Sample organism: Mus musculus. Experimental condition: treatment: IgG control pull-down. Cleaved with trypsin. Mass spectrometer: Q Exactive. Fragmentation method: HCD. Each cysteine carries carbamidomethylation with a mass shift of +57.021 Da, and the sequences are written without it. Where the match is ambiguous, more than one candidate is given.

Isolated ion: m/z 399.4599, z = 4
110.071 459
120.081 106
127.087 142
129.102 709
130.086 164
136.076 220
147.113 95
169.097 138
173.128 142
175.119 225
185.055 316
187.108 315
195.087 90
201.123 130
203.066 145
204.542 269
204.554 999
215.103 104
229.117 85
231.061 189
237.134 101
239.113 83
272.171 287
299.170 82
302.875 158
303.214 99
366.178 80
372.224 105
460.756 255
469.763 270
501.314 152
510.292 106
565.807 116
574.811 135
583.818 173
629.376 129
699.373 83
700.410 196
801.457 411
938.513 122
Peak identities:
* 175.119 = y1
* 272.171 = y2
* 501.314 = y4
* 629.376 = y5
* 700.410 = y6
* 801.457 = y7
* 938.513 = y8
* 469.763 = y8(2+)
* 583.818 = y10(2+)
* 215.103 = b2
* 460.756 = y8-H2O(2+)
* 510.292 = y9-H2O(2+)
* 574.811 = y10-H2O(2+)
* 187.108 = a2
* 201.123 = internal VE-CO
* 203.066 = internal DD-CO
* 229.117 = internal VE
* 231.061 = internal DD
* 237.134 = internal VH
* 239.113 = internal HT
* 366.178 = internal EVH
* 110.071 = imm H
Suggested sequence: VDDVEVHTAQTKPR - 99%
Modified residues: none; Precursor error: -0.4 ppm; Matched intensity: 51%; Bonds covered: 9 of 13; Observed mass: 1593.810 Da; Cleavage: one end was not made by the enzyme